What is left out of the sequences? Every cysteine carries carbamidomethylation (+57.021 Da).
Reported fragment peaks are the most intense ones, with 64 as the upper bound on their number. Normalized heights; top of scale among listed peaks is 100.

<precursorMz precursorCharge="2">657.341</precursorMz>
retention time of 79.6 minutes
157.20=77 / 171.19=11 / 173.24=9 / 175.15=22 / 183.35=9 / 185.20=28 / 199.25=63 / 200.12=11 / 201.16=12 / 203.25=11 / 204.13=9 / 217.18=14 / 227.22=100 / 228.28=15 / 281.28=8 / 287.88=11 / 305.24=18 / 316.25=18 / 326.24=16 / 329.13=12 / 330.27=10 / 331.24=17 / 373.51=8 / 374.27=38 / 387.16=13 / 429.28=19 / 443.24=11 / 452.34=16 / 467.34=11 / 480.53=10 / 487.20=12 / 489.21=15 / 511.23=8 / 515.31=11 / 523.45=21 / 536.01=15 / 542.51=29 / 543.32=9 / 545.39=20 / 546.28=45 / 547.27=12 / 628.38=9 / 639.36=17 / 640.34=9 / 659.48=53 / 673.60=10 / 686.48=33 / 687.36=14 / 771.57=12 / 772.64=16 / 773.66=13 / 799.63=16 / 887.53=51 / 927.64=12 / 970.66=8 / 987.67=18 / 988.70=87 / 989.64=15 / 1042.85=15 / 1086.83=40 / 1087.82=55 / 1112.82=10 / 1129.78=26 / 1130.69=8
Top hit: AISDQIYAFTGK 99%
PTMs: none
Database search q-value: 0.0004
From protein: ABC transporter, periplasmic substrate-binding protein, putative (DR_1655, Q9RTV1)
Protein positions: 268-279
Species: Deinococcus radiodurans
Peaks accounted for:
157.20=77 "a2" / 171.19=11 "none" / 173.24=9 "none" / 175.15=22 "none" / 183.35=9 "none" / 185.20=28 "b2" / 199.25=63 "none" / 200.12=11 "none" / 201.16=12 "none" / 203.25=11 "none" / 204.13=9 "none" / 217.18=14 "none" / 227.22=100 "none" / 228.28=15 "none" / 281.28=8 "none" / 287.88=11 "none" / 305.24=18 "y3" / 316.25=18 "none" / 326.24=16 "none" / 329.13=12 "none" / 330.27=10 "none" / 331.24=17 "none" / 373.51=8 "none" / 374.27=38 "none" / 387.16=13 "b4" / 429.28=19 "none" / 443.24=11 "none" / 452.34=16 "y4" / 467.34=11 "none" / 480.53=10 "none" / 487.20=12 "none" / 489.21=15 "none" / 511.23=8 "none" / 515.31=11 "b5" / 523.45=21 "y5" / 536.01=15 "none" / 542.51=29 "none" / 543.32=9 "none" / 545.39=20 "none" / 546.28=45 "none" / 547.27=12 "none" / 628.38=9 "b6" / 639.36=17 "none" / 640.34=9 "none" / 659.48=53 "none" / 673.60=10 "none" / 686.48=33 "y6" / 687.36=14 "y6 isotope" / 771.57=12 "none" / 772.64=16 "none" / 773.66=13 "none" / 799.63=16 "y7" / 887.53=51 "none" / 927.64=12 "y8" / 970.66=8 "none" / 987.67=18 "none" / 988.70=87 "none" / 989.64=15 "none" / 1042.85=15 "none" / 1086.83=40 "none" / 1087.82=55 "none" / 1112.82=10 "none" / 1129.78=26 "y10" / 1130.69=8 "y10 isotope"

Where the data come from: Cleavage enzyme: trypsin. Ions fragmented via HCD. Low-resolution MS/MS; allow 0.5 m/z on fragment masses.